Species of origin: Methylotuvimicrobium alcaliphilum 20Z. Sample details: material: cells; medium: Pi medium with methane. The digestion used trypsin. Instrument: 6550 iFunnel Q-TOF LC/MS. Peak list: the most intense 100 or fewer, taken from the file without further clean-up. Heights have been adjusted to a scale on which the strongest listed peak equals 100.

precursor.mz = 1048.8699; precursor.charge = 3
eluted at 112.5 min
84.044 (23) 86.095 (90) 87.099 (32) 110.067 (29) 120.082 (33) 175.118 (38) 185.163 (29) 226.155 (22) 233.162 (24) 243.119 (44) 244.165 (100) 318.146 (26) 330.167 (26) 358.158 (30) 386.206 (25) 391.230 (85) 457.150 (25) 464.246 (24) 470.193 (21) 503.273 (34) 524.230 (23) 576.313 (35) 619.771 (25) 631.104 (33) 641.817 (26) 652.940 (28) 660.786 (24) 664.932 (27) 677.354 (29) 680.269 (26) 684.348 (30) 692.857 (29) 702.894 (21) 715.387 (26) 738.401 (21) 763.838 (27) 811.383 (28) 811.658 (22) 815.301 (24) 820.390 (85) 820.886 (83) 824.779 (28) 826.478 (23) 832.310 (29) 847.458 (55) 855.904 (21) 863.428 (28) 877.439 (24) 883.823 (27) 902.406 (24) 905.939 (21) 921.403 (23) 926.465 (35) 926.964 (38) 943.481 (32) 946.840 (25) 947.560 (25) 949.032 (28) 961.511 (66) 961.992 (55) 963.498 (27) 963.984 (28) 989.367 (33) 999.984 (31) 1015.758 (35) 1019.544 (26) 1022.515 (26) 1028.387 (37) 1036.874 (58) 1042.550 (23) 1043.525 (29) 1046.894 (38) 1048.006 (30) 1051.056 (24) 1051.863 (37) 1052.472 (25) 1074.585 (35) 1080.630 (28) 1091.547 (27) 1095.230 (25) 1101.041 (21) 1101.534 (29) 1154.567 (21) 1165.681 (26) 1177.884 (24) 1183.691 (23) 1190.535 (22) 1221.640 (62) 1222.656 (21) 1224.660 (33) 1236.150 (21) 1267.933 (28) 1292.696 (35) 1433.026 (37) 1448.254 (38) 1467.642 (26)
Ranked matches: not identified